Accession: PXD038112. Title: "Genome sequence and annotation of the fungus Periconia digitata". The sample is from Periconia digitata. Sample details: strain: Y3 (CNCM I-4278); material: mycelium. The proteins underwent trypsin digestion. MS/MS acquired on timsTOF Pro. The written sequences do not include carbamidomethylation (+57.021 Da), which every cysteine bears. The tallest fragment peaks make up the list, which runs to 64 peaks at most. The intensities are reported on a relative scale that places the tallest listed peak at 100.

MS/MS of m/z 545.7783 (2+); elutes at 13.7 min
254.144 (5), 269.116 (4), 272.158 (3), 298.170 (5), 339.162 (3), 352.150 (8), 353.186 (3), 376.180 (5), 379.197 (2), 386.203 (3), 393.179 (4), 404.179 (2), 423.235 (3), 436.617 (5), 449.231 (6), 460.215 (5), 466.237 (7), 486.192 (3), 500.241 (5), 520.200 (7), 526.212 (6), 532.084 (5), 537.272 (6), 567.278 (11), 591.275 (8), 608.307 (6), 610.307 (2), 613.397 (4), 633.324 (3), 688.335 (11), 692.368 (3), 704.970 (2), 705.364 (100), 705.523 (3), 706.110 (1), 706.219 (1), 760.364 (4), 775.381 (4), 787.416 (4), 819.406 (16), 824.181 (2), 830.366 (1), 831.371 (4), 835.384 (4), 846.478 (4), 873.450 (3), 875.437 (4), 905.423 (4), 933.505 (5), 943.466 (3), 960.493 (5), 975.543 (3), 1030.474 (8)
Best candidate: ASINPAAYQR, probability 99%
Molecular formula: C47H75N15O15
Bonds covered: 5 of 9
Protein match: MICOS complex subunit MIC60 (PDIGIT_LOCUS9221, A0A9W4UI49)
Taxon: Periconia digitata
Cleavage: one end was not made by the enzyme
Peak identities:
254.144	b3-H2O
272.158	b3
353.186	y6^2+
386.203	b4
466.237	y3
537.272	y4
591.275	y5-NH3
608.307	y5
688.335	y6-NH3
705.364	y6
819.406	y7